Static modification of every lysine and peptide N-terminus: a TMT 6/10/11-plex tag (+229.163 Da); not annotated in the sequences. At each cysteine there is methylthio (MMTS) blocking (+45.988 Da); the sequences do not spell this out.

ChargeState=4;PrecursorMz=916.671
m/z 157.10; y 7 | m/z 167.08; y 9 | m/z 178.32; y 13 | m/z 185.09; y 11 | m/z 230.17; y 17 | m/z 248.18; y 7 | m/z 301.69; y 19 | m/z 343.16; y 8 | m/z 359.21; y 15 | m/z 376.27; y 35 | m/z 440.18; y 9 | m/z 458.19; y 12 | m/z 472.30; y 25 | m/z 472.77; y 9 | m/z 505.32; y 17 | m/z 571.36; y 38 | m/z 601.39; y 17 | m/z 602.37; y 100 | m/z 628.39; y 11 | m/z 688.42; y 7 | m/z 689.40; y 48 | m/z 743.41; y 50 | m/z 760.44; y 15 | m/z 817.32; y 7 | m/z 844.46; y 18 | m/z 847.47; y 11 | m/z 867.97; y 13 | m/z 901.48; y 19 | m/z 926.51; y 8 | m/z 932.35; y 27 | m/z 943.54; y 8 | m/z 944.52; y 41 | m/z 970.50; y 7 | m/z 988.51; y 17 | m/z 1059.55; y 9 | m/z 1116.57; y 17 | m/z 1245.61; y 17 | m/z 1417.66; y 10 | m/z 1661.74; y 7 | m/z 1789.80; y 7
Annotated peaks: [(376.27, "y1 +K"), (505.32, "y2 +Q(deam)"), (602.37, "y3 +P"), (301.69, "y3++"), (689.40, "y4 +S"), (760.44, "y5 +A"), (847.47, "y6 +S"), (944.52, "y7 +P"), (472.77, "y7++"), (1059.55, "y8 +D"), (359.21, "b1 +E"), (472.30, "b2 +L"), (571.36, "b3 +V"), (628.39, "b4 +G"), (743.41, "b5 +D"), (844.46, "b6 +T"), (901.48, "b7 +G"), (988.51, "b8 +S"), (1116.57, "b9 +Q"), (1245.61, "b10 +E"), (1417.66, "b12 +GD"), (926.51, "y7-H2O"), (970.50, "b8-H2O"), (157.10, "internal VG"), (167.08, "internal PS-H2O"), (185.09, "internal PS"), (343.16, "internal PSAS"), (458.19, "internal PSGSE"), (230.17, "whole tag")]
Potential peptides:
* ELVGDTGSQEGDNEQPSGSETEEDPSASPQ(deam)K | 99%
Mods: deamidation on Q30; Elemental formula: C143[13C]8H237N37[15N]2O66; Cleavages seen: 19 of 30; Protein match: Small integral membrane protein 13 (Smim13, E9Q942); Protein positions: 43-73; Species: Mus musculus; Stretches of unproven order: G11-D12, N13-E23

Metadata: Sample origin: Mus musculus. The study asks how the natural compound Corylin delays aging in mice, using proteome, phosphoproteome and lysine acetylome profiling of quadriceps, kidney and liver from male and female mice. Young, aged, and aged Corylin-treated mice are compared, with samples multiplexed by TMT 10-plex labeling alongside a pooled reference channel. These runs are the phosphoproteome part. Conditions of this sample: strain: C57BL/6J; material: quadriceps muscle; extract: TiO2 phosphopeptide enrichment (acetyl-lysine flow-through); sex: female; mixed groups: young, aged, aged + Corylin, pooled reference. Digested with trypsin. Acquisition instrument: Orbitrap Fusion Lumos.